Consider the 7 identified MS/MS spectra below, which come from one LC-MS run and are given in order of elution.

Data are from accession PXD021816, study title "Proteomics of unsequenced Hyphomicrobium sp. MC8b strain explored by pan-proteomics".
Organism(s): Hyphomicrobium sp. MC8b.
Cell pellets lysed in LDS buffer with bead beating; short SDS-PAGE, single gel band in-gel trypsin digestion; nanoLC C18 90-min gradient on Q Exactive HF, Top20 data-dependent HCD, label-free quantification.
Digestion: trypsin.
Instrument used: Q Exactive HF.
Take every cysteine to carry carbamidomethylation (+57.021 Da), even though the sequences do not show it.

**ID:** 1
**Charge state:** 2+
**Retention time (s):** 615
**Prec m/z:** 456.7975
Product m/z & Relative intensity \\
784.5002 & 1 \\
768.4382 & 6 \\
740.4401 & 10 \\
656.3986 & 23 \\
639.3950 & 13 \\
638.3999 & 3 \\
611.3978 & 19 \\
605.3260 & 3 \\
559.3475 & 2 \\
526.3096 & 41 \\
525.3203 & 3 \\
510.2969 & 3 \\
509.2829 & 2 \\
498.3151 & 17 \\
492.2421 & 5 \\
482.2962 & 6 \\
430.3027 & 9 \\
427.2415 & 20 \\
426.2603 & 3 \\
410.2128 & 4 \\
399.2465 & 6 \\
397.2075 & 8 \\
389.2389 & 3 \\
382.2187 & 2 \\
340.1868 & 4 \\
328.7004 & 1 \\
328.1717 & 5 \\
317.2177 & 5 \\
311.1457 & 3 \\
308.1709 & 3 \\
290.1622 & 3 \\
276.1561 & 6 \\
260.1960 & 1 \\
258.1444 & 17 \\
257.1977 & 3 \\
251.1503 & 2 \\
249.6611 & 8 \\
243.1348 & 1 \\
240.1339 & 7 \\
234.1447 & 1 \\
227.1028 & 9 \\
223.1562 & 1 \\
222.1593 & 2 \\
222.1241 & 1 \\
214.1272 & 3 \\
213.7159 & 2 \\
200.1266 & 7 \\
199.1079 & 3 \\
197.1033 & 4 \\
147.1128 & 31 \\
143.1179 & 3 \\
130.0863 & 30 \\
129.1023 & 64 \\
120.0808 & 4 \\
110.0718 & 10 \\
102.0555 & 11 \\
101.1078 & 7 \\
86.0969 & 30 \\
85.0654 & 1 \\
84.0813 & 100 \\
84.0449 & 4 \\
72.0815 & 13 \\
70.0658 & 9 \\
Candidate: KKPELGIK
Assignment confidence: 99%
Not ruled out: none in contention
Modifications: none
Assigned peaks: {"70.0658": "immonium P", "84.0449": "immonium E-H2O", "84.0813": "immonium K-NH3", "86.0969": "immonium L/I", "101.1078": "a1", "102.0555": "immonium E", "129.1023": "y1-H2O", "130.0863": "y1-NH3", "147.1128": "y1", "257.1977": "b2", "260.1960": "y2", "317.2177": "y3", "328.7004": "y6^2+", "340.1868": "internal PEL", "397.2075": "internal PELG", "430.3027": "y4", "559.3475": "y5", "656.3986": "y6", "784.5002": "y7"}
Probable second peptide in the scan: GRNVVIEK/2 at m/z 457.77, with y2 276.1561, b3 328.1717, y3 389.2389, b4 427.2415, b5 526.3096, b6 639.3950, b7 768.4382

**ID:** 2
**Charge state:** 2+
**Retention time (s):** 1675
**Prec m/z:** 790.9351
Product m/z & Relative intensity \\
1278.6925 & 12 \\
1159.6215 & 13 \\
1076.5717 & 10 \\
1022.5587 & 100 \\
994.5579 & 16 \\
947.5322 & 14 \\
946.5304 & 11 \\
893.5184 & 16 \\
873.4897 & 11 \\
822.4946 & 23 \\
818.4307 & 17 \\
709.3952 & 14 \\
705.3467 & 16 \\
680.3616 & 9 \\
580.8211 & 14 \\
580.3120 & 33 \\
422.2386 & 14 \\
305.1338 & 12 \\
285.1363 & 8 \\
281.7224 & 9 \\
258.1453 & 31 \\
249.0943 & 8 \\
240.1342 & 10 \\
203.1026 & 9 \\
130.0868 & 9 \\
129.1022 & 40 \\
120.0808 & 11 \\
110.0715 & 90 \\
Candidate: RVEQPVLAEHFQK
Assignment confidence: 90%
Not ruled out: none in contention
Modifications: none
Assigned peaks: {"110.0715": "immonium H", "120.0808": "immonium F", "129.1022": "y1-H2O", "130.0868": "y1-NH3", "258.1453": "y2-NH3", "285.1363": "internal HF", "422.2386": "y3", "580.3120": "b10^2+", "709.3952": "b6", "893.5184": "b8", "1022.5587": "b9", "1159.6215": "b10"}

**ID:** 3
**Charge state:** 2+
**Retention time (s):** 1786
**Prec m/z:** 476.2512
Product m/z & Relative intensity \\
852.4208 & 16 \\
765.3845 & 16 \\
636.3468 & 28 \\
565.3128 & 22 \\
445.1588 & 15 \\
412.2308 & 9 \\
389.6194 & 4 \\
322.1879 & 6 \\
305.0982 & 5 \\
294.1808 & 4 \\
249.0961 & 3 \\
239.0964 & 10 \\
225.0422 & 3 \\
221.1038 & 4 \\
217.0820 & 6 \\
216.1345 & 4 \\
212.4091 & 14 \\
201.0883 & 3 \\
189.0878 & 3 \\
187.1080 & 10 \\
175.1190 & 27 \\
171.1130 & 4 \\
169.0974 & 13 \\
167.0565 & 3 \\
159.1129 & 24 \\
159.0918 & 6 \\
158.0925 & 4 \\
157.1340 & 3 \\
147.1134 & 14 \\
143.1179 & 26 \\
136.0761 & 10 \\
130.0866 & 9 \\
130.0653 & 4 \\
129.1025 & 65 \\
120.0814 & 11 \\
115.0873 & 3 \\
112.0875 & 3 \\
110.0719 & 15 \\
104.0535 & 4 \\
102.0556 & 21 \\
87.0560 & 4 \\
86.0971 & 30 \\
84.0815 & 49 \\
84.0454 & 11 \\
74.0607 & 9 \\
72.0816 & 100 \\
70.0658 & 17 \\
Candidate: VSEAGSVFR
Assignment confidence: 90%
Not ruled out: none in contention
Modifications: none
Assigned peaks: {"72.0816": "immonium V", "84.0454": "immonium E-H2O", "102.0556": "immonium E", "112.0875": "immonium R-NH3", "120.0814": "immonium F", "158.0925": "y1-NH3", "159.1129": "a2", "169.0974": "b2-H2O", "175.1190": "y1", "187.1080": "b2", "189.0878": "internal SE-CO", "201.0883": "internal EA", "217.0820": "internal SE", "322.1879": "y2", "565.3128": "y5", "636.3468": "y6", "765.3845": "y7", "852.4208": "y8"}

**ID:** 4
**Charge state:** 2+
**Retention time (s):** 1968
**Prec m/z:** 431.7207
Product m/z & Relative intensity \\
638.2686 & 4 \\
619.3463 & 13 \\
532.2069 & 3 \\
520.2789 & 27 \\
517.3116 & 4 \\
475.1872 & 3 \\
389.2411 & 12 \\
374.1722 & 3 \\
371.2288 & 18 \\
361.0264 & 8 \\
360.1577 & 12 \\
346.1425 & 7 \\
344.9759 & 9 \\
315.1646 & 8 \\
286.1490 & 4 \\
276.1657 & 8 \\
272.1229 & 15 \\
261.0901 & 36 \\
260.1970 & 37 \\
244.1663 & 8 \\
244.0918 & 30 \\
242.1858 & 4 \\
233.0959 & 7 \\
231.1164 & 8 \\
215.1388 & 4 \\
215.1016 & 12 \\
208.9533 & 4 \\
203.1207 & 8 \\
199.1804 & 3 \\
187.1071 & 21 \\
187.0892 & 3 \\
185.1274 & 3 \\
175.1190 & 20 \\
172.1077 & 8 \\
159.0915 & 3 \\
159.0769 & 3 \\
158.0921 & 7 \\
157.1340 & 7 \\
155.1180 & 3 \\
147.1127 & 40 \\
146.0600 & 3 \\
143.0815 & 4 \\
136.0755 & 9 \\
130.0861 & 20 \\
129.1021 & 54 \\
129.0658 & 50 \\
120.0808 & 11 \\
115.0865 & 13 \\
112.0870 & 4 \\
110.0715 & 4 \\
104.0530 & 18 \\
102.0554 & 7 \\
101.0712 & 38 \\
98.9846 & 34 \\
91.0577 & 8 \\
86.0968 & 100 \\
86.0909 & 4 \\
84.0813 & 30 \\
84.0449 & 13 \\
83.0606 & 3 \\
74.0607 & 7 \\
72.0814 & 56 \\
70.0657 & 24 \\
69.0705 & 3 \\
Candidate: AGDVMELK
Assignment confidence: 99%
Not ruled out: none in contention
Modifications: none
Assigned peaks: {"72.0814": "immonium V", "84.0449": "immonium E-H2O", "84.0813": "immonium K-NH3", "86.0968": "immonium L/I", "101.0712": "a2", "102.0554": "immonium E", "104.0530": "immonium M", "129.0658": "b2", "129.1021": "y1-H2O", "130.0861": "y1-NH3", "147.1127": "y1", "187.1071": "internal DV-CO", "203.1207": "internal VM-CO", "215.1016": "internal DV", "231.1164": "internal VM", "233.0959": "internal ME-CO", "242.1858": "y2-H2O", "244.0918": "b3", "260.1970": "y2", "261.0901": "internal ME", "272.1229": "internal GDV", "346.1425": "internal DVM", "360.1577": "internal VME", "371.2288": "y3-H2O", "374.1722": "internal MEL", "389.2411": "y3", "475.1872": "internal DVME", "520.2789": "y4", "619.3463": "y5"}

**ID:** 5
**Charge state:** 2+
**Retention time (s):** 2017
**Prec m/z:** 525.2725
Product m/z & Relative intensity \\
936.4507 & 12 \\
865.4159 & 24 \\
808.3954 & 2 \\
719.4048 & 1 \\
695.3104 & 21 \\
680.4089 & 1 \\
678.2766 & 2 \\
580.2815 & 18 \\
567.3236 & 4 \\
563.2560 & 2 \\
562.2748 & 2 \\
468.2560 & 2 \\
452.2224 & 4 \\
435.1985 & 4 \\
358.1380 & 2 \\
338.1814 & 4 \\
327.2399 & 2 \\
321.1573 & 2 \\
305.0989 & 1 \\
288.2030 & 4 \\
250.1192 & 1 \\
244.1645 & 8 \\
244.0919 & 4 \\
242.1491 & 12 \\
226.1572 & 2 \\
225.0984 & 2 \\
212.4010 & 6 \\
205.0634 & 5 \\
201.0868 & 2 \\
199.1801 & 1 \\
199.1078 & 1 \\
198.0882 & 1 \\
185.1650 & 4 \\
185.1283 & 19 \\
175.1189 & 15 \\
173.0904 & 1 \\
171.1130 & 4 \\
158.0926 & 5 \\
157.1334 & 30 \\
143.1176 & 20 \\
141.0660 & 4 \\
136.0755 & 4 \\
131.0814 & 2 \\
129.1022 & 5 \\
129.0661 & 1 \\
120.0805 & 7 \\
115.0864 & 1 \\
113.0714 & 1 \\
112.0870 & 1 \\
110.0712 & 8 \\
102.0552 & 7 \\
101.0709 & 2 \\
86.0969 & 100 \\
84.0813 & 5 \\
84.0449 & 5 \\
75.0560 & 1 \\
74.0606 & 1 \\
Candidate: LAGIDQNYR
Assignment confidence: 99%
Not ruled out: none in contention
Modifications: none
Assigned peaks: {"84.0449": "immonium Q-NH3", "86.0969": "immonium L/I", "101.0709": "immonium Q", "112.0870": "immonium R-NH3", "129.0661": "internal AG", "136.0755": "immonium Y", "143.1176": "internal GI-CO", "157.1334": "a2", "158.0926": "y1-NH3", "171.1130": "internal GI", "175.1189": "y1", "185.1283": "b2", "242.1491": "b3", "244.0919": "internal DQ", "321.1573": "y2-NH3", "338.1814": "y2", "358.1380": "internal DQN", "435.1985": "y3-NH3", "452.2224": "y3", "562.2748": "y4-H2O", "563.2560": "y4-NH3", "580.2815": "y4", "678.2766": "y5-NH3", "695.3104": "y5", "808.3954": "y6", "865.4159": "y7", "936.4507": "y8"}

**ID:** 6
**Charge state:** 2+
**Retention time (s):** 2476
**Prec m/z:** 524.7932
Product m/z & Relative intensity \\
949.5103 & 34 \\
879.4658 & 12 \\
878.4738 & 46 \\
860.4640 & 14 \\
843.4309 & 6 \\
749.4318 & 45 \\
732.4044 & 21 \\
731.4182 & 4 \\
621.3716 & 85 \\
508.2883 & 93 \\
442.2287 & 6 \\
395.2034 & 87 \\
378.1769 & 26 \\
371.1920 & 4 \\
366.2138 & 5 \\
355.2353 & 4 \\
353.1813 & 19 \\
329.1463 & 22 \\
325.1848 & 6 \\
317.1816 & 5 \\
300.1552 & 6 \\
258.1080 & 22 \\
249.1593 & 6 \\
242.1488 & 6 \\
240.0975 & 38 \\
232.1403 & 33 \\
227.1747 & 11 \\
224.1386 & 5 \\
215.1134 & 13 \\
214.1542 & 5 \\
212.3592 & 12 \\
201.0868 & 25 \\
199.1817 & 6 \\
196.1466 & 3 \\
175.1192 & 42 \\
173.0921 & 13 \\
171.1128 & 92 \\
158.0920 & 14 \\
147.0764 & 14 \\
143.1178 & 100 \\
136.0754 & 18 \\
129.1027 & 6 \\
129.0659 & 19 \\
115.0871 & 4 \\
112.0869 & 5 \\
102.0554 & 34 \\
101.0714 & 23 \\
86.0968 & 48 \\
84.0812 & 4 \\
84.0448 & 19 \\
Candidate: VAEQIIYGR
Assignment confidence: 99%
Not ruled out: none in contention
Modifications: none
Assigned peaks: {"84.0448": "immonium E-H2O", "86.0968": "immonium L/I", "101.0714": "immonium Q", "102.0554": "immonium E", "112.0869": "immonium R-NH3", "136.0754": "immonium Y", "143.1178": "a2", "158.0920": "y1-NH3", "171.1128": "b2", "173.0921": "internal AE-CO", "175.1192": "y1", "199.1817": "internal II-CO", "201.0868": "internal AE", "214.1542": "internal QI-CO", "215.1134": "y2-NH3", "227.1747": "internal II", "232.1403": "y2", "240.0975": "internal EQ-H2O", "242.1488": "internal QI", "258.1080": "internal EQ", "300.1552": "b3", "329.1463": "internal AEQ", "353.1813": "internal EQI-H2O", "355.2353": "internal QII", "371.1920": "internal EQI", "378.1769": "y3-NH3", "395.2034": "y3", "442.2287": "internal AEQI", "508.2883": "y4", "621.3716": "y5", "732.4044": "y6-NH3", "749.4318": "y6", "860.4640": "y7-H2O", "878.4738": "y7", "949.5103": "y8"}

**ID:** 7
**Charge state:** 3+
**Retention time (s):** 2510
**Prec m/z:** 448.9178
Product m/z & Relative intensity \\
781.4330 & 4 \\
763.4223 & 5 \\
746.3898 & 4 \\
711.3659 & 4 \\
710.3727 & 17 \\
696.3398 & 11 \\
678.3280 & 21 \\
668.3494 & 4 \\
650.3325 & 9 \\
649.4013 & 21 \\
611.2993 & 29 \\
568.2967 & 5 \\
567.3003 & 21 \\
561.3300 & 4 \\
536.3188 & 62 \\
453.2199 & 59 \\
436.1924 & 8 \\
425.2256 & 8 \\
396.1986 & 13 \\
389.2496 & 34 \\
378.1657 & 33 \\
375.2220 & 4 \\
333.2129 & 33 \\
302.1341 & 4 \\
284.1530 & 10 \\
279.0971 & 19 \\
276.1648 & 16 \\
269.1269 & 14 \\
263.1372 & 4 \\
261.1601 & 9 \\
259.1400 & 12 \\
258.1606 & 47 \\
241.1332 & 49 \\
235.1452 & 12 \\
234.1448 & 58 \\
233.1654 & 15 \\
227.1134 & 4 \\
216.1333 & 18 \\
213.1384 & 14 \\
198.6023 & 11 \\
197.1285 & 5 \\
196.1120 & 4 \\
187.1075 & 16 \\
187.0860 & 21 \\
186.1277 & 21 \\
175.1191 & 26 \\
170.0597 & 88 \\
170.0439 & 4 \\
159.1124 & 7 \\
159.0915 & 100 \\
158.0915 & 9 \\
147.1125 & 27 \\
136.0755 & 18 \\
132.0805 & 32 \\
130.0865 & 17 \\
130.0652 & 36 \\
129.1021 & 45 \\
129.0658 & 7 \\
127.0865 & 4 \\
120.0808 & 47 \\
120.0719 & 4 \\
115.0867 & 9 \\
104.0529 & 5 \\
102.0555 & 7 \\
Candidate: EQRGPQIFLTR
Assignment confidence: 99%
Not ruled out: none in contention
Modifications: none
Assigned peaks: {"102.0555": "a1", "120.0808": "immonium F", "158.0915": "y1-NH3", "175.1191": "y1", "198.6023": "b3-H2O^2+", "227.1134": "b4-H2O^2+", "259.1400": "y2-NH3", "276.1648": "y2", "389.2496": "y3", "396.1986": "b3-H2O", "453.2199": "b4-H2O", "536.3188": "y4", "649.4013": "y5", "668.3494": "a6", "678.3280": "b6-H2O", "696.3398": "b6"}